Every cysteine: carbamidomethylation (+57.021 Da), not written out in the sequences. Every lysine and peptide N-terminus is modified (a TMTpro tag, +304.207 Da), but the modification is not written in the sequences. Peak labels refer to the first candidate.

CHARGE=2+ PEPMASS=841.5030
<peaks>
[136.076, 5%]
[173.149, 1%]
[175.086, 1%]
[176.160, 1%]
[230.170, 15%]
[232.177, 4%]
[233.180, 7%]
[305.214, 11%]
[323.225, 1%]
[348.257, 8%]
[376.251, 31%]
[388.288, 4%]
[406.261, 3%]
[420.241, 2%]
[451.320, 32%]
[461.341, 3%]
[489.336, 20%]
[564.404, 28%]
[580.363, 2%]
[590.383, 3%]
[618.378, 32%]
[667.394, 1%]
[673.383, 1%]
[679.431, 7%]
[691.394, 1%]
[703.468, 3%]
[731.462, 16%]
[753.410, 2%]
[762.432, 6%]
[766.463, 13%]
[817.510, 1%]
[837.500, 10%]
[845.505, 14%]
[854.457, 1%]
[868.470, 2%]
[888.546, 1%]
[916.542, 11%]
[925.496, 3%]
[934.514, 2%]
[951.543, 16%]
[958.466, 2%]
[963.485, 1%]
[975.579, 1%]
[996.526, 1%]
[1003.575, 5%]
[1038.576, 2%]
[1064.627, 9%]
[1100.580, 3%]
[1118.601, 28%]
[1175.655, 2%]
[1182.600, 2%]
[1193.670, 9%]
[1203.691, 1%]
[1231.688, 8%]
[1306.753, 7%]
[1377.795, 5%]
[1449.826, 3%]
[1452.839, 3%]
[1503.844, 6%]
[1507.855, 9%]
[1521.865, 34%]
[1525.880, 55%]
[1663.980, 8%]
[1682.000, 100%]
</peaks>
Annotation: y1 +K (451.320); y2 +I (564.404); y3 +D (679.431); y4 +S (766.463); y5 +A (837.500); y6 +N (951.543); y7 +I (1064.627); y8 +E (1193.670); y9 +I (1306.753); b1 +A (376.251); b2 +I (489.336); b3 +E (618.378); b4 +I (731.462); b5 +N (845.505); b6 +A (916.542); b7 +S (1003.575); b8 +D (1118.601); b9 +I (1231.688); y6-NH3 (934.514); y8-H2O (1175.655); a1 (348.257); a2 (461.341); a3 (590.383); a4 (703.468); a5 (817.510); a6 (888.546); a7 (975.579); a9 (1203.691); precursor (1682.000); tag ion (305.214)
Call: AIEINASDIK [very strong]
Mods: only the fixed ones; Molecular formula: C62[13C]14H130N14[15N]4O23; Share of listed intensity explained: 68%; Cleavages seen: 9 of 9; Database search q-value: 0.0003; Protein: Protein unc-45 homolog B (UNC45B, A0A9F2WF69); Measured neutral mass: 1680.991 Da

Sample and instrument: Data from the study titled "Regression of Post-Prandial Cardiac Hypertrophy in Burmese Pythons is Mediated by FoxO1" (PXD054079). Sampled organism(s): Python bivittatus. Recorded for this sample: material: heart ventricle tissue; mixed: pooled feeding timepoints (TMT multiplex). Proteins were subjected to digestion with trypsin. Mass spectrometer: Q Exactive HF-X. Fragments with a clear isotope pattern were recalculated as singly charged ions.